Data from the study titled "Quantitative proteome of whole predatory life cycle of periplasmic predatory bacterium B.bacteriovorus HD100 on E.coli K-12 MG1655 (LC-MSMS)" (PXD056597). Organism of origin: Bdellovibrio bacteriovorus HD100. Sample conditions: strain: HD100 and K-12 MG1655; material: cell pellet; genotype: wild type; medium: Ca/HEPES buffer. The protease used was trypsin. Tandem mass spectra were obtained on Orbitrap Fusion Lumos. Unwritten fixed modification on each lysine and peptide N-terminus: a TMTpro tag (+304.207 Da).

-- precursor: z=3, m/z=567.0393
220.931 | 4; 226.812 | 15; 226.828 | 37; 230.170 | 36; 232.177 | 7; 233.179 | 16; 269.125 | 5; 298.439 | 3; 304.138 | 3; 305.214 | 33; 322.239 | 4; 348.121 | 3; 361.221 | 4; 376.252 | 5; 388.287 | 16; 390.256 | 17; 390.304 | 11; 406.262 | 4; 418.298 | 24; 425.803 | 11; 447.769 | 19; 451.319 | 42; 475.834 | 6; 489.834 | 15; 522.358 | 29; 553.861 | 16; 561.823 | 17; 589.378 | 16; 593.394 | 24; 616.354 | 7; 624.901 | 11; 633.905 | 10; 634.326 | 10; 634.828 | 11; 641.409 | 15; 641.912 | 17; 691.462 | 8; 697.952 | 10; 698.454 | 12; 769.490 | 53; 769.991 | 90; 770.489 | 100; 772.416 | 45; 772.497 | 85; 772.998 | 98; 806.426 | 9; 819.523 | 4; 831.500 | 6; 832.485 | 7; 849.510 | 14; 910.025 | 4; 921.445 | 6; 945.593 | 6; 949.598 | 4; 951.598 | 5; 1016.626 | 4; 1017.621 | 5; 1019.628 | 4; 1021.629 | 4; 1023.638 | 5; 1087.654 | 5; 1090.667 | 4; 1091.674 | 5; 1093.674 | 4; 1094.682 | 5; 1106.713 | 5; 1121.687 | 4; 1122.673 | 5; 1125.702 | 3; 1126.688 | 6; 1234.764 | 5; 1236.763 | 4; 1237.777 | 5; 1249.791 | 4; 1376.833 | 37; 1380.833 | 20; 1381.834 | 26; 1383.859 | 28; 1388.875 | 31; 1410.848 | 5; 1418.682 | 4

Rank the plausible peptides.
LKQQAAK
ID confidence: secure

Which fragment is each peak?
intact tag (305.214) | a1 (390.304) | b1 (418.298) | b2++ (425.803) | y1 (451.319) | b3++ (489.834) | y2 (522.358) | b4++ (553.861) | b5++ (589.378) | y3 (593.394) | b6++ (624.901) | y6++ (641.409) | y6++ 13C (641.912) | y5-NH3 (832.485) | y5 (849.510) | b4 (1106.713)

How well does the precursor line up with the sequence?
Since the calculated m/z is 567.0397, the error works out to -0.8 ppm.

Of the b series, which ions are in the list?
b1, b2, b3, b4, b5 and b6.